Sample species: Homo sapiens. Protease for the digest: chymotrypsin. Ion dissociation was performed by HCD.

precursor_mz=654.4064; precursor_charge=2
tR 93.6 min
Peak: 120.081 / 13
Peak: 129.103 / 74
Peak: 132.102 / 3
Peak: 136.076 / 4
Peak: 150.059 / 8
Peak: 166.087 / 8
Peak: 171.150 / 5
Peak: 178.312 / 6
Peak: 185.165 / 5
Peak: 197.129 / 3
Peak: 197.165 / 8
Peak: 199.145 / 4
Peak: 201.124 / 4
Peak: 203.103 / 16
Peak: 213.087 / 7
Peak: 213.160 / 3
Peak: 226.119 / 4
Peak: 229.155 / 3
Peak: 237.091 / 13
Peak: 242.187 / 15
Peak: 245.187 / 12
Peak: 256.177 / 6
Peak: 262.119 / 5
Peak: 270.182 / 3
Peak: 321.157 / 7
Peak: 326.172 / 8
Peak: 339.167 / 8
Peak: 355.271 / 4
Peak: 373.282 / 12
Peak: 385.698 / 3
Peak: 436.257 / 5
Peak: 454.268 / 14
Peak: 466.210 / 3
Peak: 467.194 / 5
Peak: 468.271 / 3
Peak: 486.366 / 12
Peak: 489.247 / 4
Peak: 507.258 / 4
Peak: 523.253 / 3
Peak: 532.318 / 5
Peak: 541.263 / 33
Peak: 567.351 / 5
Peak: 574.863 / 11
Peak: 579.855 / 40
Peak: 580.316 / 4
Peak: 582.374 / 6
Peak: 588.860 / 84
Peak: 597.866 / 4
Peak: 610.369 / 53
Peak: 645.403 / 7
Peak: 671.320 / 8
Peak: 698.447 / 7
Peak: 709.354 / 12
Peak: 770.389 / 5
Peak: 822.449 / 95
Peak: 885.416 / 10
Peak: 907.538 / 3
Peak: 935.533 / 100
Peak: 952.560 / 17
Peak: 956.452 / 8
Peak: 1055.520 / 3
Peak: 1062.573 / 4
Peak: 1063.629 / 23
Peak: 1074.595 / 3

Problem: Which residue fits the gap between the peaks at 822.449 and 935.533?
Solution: That is a gap of 113.084, so it matches leucine or isoleucine (L/I) (residue mass 113.084).

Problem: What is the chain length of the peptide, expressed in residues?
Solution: It has 12 residues.

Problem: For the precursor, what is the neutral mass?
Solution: 1306.798 Da = 2 × (m/z − 1.00728).

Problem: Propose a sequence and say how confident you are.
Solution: RVPSGLPDLKLL
ID confidence: very strong, 99%

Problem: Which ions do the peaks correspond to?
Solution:
mz,ion
132.10,y1 +L
245.19,y2 +L
373.28,y3 +K
486.37,y4 +L
698.45,y6 +PD
256.18,b2 +RV
610.37,b6
822.45,b8 +PD
935.53,b9 +L
468.27,b9++
1063.63,b10 +K
532.32,b10++
588.86,b11++ +L
355.27,y3-H2O
567.35,y11-H2O++
579.86,b11-H2O++
582.37,a6
907.54,a9
645.40,precursor-H2O++
197.13,internal VP
213.09,internal PD
242.19,internal LK
326.17,internal LPD
454.27,internal PDLK

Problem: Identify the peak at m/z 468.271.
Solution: mz=468.271; ion=b9++; description=the first 9 residues (RVPSGLPDL), charge 2+